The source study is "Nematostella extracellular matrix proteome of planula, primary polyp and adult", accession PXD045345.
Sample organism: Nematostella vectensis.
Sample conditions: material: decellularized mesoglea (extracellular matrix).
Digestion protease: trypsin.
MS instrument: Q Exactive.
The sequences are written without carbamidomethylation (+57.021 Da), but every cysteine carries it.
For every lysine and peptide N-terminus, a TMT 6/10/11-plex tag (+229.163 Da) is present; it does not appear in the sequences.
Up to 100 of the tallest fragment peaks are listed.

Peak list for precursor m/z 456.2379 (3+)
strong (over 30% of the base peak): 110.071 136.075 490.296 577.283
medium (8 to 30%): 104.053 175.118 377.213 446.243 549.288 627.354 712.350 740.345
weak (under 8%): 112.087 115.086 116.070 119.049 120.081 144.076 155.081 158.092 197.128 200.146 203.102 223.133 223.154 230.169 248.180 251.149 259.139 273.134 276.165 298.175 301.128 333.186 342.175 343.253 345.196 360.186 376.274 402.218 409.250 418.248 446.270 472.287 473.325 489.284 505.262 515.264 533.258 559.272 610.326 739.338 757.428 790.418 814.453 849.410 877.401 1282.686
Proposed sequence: DTMYHITTR
Confidence: 99%
Also possible: none found
PTMs: only the fixed ones
Molecular formula: C56[13C]4H96N15[15N]O18S
Calculated monoisotopic mass: 1365.6914 Da
Precursor mass error: +0.4 ppm
Residues whose order the peaks leave open: none
Ion assignments: 110.071 = Imm-H | 136.075 = Imm-Y | 577.283 = b3+ | 490.296 = y4+ | 740.345 = b4+ | 377.213 = y3+ | 446.243 = b2+ | 627.354 = y5+ | 175.118 = y1+ | 712.350 = a4+ | 549.288 = a3+ | 104.053 = Imm-M | 223.154 = int HI-CO | 345.196 = b1+ | 259.139 = y2-NH3+ | 251.149 = int HI | 158.092 = y1-NH3+ | 418.248 = a2+ | 790.418 = y6+ | 230.169 = tag ion | 877.401 = b5+ | 276.165 = y2+ | 849.410 = a5+ | 360.186 = y3-NH3+ | 301.128 = int YH | 472.287 = y4-H2O+ | 112.087 = Imm-R-NH3 | 559.272 = b3-H2O+ | 203.102 = int TT | 610.326 = y5-NH3+ | 273.134 = int YH-CO